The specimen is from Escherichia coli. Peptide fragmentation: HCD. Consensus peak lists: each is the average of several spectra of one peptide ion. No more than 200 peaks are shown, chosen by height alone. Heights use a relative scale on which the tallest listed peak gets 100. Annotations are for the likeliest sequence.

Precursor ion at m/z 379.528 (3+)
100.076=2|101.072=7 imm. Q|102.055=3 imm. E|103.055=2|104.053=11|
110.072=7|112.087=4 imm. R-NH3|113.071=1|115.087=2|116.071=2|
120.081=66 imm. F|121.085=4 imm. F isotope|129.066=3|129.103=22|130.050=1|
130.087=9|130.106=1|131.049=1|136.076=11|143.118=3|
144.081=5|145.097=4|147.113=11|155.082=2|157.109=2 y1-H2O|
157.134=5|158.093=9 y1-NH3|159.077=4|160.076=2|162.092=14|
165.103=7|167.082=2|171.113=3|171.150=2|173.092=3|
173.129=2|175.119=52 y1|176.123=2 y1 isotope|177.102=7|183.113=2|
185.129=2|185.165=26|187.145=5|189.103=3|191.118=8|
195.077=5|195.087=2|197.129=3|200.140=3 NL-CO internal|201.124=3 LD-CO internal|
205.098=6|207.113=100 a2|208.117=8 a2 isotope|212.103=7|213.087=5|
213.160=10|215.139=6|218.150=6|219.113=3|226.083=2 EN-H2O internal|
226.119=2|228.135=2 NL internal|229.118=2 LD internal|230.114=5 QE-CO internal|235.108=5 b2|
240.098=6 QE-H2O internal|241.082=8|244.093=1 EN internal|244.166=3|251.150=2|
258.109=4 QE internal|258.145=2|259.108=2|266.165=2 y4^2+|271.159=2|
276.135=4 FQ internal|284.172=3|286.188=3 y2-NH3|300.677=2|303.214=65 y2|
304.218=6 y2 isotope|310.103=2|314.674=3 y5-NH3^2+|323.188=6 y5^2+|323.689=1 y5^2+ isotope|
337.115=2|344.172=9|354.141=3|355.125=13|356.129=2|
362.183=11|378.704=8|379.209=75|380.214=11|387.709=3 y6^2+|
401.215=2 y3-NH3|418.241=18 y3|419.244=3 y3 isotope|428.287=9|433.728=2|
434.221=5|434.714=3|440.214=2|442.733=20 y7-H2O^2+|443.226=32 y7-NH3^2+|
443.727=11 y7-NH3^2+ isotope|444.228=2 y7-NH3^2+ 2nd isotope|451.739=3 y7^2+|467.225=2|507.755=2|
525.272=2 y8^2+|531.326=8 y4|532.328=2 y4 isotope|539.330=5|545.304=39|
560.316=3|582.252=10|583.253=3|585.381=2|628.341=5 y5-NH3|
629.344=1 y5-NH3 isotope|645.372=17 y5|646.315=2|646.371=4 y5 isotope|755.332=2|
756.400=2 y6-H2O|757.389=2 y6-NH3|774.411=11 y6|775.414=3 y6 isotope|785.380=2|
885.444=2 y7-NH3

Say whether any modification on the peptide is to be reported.
No, none.

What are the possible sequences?
SFQENLDKR
Confidence: 0.99

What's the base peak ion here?
Identity of m/z 207.113: a2 - the first 2 residues (SF), charge 1+, minus CO.

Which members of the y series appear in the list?
y1, y2, y3, y4, y5, y6, y7 and y8.